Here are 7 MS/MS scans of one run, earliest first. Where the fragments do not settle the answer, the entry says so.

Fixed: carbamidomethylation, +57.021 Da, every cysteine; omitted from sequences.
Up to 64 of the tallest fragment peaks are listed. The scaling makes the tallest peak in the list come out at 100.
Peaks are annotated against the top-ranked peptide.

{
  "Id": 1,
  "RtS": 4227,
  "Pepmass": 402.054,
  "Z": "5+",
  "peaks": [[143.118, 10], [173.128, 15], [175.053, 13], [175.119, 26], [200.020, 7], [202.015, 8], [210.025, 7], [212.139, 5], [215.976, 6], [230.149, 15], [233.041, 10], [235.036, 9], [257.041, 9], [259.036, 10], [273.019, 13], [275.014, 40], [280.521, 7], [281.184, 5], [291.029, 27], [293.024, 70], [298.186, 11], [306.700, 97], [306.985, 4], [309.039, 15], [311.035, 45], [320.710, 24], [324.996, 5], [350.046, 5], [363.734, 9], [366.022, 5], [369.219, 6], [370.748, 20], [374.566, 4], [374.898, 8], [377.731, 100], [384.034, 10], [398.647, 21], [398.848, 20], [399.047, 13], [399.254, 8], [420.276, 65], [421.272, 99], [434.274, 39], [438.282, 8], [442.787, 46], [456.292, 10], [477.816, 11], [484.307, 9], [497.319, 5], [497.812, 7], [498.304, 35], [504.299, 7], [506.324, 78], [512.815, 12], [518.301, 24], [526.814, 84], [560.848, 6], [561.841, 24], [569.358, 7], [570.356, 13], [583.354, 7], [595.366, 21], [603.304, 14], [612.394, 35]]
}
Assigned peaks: 175.119 [y1] | 612.394 [y5] | 306.700 [y5++] | 456.292 [y12+++] | 595.366 [y5-NH3] | 298.186 [y5-NH3++] | 526.814 [y9-NH3++] | 560.848 [b11-NH3++] | 398.647 [parent-NH3^5] | 438.282 [int PRAL] | 398.848 [parent-NH3^5 13C] | 399.047 [parent-NH3^5 13C2]
Peptide: VMLPKAALLVTTRPRALR, 60%

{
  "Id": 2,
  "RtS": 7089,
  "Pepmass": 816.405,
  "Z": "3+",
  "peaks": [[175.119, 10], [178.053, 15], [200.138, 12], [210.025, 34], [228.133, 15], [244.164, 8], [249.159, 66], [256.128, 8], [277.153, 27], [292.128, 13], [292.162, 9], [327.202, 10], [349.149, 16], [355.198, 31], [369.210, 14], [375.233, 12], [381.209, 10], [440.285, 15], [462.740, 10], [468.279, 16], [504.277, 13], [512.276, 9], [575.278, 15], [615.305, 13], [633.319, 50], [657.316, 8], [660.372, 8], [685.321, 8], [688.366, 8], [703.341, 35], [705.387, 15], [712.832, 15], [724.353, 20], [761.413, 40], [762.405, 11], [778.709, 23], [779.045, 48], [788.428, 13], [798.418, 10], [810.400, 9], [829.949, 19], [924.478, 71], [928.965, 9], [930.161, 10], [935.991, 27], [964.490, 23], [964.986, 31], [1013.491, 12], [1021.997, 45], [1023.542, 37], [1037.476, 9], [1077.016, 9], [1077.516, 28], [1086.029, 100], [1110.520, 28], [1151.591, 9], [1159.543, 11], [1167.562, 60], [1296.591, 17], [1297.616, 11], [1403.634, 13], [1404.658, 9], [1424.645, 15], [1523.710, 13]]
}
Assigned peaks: 175.119 [y1] | 375.233 [y3] | 504.277 [y4] | 633.319 [y5] | 761.413 [y6] | 381.209 [y6++] | 924.478 [y7] | 462.740 [y7++] | 1023.542 [y8] | 512.276 [y8++] | 1151.591 [y9] | 928.965 [y14++] | 964.490 [y15++] | 1021.997 [y16++] | 1086.029 [y17++] | 724.353 [y17+++] | 1167.562 [y18++] | 778.709 [y18+++] | 277.153 [b2] | 1110.520 [b9] | 1296.591 [b10] | 1424.645 [b11] | 712.832 [b11++] | 1523.710 [b12] | 615.305 [y5-H2O] | 1013.491 [y16-NH3++] | 1077.016 [y17-H2O++] | 1077.516 [y17-NH3++] | 249.159 [a2] | 810.400 [parent-H2O+++] | 200.138 [int QV-CO] | 228.133 [int QV] | 292.128 [int YQ] | 292.162 [int YK] | 779.045 [y18+++ 13C] | 964.986 [y15++ 13C]
Peptide: IYQDAYRAEWQVYKEEISR, 99%

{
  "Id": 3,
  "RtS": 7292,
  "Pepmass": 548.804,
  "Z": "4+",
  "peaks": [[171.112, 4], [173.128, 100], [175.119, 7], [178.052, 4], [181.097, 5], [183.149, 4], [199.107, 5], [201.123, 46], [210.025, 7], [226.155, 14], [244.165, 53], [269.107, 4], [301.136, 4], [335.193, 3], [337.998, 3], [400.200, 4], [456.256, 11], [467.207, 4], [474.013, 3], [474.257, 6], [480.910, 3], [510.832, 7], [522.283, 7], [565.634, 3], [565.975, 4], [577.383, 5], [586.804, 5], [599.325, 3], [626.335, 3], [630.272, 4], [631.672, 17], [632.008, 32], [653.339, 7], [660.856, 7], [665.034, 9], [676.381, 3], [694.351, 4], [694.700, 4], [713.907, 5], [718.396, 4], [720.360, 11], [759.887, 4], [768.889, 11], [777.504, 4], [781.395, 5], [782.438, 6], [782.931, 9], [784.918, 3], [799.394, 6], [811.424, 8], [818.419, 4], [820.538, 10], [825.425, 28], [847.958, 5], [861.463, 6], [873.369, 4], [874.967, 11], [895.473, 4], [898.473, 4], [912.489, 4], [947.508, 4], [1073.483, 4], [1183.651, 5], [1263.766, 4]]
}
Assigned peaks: 244.165 [y2] | 820.538 [y7] | 510.832 [y9++] | 713.907 [y12++] | 782.438 [y13++] | 847.958 [y14++] | 565.634 [y14+++] | 898.473 [y15++] | 599.325 [y15+++] | 631.672 [y16+++] | 201.123 [b2] | 226.155 [y2-H2O] | 173.128 [a2] | 171.112 [int PT-CO] | 181.097 [int PT-H2O] | 199.107 [int PT] | 269.107 [int MH] | 467.207 [int PTMH] | 577.383 [int PRLPI] | 630.272 [int PTMHY] | 632.008 [y16+++ 13C]
Peptide: SIVPTMHYQDSLPRLPIPK, 99%

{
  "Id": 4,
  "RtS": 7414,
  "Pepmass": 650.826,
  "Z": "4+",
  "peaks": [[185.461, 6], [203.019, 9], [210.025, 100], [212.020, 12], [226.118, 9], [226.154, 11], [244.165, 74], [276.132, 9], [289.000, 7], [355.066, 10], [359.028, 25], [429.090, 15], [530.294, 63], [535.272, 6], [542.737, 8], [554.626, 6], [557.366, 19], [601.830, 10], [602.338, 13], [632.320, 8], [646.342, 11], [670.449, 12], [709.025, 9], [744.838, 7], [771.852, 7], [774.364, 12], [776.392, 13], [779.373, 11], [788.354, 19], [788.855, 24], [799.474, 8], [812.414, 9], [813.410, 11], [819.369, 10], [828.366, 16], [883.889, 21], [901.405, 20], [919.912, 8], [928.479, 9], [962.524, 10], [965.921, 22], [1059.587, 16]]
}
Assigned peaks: 244.165 [y2] | 557.366 [y5] | 670.449 [y6] | 276.132 [b2] | 744.838 [b12++] | 788.354 [b13++] | 901.405 [b15++] | 965.921 [b16++] | 226.154 [y2-H2O] | 828.366 [b14-NH3++] | 788.855 [b13++ 13C]
Peptide: FQSNHMDMVRIESPEEISLLPK, 90%

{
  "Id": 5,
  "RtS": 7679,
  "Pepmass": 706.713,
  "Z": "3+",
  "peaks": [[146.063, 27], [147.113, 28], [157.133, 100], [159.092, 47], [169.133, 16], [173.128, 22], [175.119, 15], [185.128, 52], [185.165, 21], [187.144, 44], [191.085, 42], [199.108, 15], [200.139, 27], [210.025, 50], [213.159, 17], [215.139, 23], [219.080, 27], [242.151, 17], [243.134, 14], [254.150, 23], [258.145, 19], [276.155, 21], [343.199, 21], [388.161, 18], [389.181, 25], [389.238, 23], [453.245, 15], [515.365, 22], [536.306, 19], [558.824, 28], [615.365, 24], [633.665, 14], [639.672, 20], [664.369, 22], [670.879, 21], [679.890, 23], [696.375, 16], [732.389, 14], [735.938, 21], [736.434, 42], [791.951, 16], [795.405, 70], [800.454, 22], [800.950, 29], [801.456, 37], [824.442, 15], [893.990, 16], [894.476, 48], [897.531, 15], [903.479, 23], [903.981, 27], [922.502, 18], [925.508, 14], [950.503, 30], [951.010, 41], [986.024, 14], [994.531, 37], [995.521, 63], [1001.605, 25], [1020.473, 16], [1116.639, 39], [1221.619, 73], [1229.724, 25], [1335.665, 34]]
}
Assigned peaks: 147.113 [y1] | 276.155 [y2] | 389.238 [y3] | 536.306 [y4] | 664.369 [y5] | 795.405 [y6] | 894.476 [y7] | 995.521 [y8] | 1221.619 [y10] | 1335.665 [y11] | 732.389 [y12++] | 824.442 [y14++] | 903.479 [y16++] | 185.128 [b2] | 258.145 [y2-H2O] | 453.245 [b5-H2O] | 157.133 [a2] | 343.199 [int GTIA] | 903.981 [y16++ 13C]
Peptide: ALQGTIAKNPETVMQFLEK, 99%

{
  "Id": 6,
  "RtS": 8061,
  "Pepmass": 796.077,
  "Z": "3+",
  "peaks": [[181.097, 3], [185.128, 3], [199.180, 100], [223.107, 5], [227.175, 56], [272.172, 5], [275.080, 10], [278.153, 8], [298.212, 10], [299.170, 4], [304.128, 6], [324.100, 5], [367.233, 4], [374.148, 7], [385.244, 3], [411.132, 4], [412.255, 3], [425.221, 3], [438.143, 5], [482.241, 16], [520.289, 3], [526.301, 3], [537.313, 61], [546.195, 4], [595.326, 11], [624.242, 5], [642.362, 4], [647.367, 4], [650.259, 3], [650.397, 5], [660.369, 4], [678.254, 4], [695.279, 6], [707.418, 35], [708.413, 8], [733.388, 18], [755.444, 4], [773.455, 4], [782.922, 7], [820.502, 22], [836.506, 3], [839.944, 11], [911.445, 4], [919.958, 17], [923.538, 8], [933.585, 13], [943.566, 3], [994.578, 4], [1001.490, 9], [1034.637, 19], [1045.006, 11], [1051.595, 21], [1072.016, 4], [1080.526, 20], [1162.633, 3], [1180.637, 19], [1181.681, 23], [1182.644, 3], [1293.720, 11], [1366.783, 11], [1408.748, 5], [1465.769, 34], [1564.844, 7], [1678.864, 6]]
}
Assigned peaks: 278.153 [y2] | 425.221 [y3] | 482.241 [y4] | 595.326 [y5] | 708.413 [y6] | 836.506 [y7] | 923.538 [y8] | 994.578 [y9] | 1051.595 [y10] | 526.301 [y10++] | 1180.637 [y11] | 1293.720 [y12] | 647.367 [y12++] | 1408.748 [y13] | 1465.769 [y14] | 733.388 [y14++] | 1564.844 [y15] | 782.922 [y15++] | 839.944 [y16++] | 919.958 [y17++] | 1001.490 [y18++] | 1045.006 [y19++] | 1080.526 [y20++] | 227.175 [b2] | 298.212 [b3] | 385.244 [b4] | 1162.633 [y11-H2O] | 911.445 [y17-NH3++] | 1072.016 [y20-NH3++] | 367.233 [b4-H2O] | 199.180 [a2] | 185.128 [int IA] | 275.080 [int CN] | 324.100 [int YC] | 374.148 [int CNV] | 411.132 [int SYC] | 438.143 [int YCN]
Peptide: LIASYCNVGDIEGASKILGFMK, 99%
Probably mixed in: LLGQFTLIGIPPAPR, charge 2, m/z 796.98; its peaks: 272.172 [y2] | 412.255 [b4] | 537.313 [y5] | 650.397 [y6] | 660.369 [b6] | 707.418 [y7] | 773.455 [b7] | 820.502 [y8] | 933.585 [y9] | 1034.637 [y10] | 1366.783 [y13]

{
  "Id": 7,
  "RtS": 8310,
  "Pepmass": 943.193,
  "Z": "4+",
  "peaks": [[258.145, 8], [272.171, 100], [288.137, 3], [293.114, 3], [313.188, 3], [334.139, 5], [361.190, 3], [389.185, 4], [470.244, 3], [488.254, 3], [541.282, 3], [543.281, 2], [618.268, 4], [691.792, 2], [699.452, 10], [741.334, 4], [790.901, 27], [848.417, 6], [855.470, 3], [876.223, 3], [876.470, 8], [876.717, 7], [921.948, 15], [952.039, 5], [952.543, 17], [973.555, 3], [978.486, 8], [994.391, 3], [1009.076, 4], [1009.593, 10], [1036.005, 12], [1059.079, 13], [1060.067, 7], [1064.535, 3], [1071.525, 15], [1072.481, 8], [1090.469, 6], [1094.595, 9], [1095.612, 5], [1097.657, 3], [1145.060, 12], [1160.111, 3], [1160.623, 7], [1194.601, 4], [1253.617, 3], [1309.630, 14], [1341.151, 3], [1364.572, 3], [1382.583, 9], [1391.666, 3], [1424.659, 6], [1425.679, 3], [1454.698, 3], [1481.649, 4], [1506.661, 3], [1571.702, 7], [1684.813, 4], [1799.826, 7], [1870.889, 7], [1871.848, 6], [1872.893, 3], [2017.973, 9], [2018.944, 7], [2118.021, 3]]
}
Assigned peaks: 272.171 [y2] | 790.901 [y13++] | 848.417 [y14++] | 921.948 [y15++] | 978.486 [y16++] | 1036.005 [y17++] | 1071.525 [y18++] | 1145.060 [y19++] | 1194.601 [y20++] | 258.145 [b3] | 389.185 [b4] | 488.254 [b5] | 1090.469 [b11] | 1382.583 [b13] | 1481.649 [b14] | 470.244 [b5-H2O] | 541.282 [b6-H2O] | 1364.572 [b13-H2O] | 361.190 [a4] | 288.137 [int VGM] | 293.114 [int YE] | 334.139 [int FAD]
Peptide: TVGMVAGDEETYEVFADLFDPVIQERHNGYDPR, 90%

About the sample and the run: Organisms in this study: Homo sapiens and Mus musculus. Protease for the digest: trypsin. Measured on Q Exactive.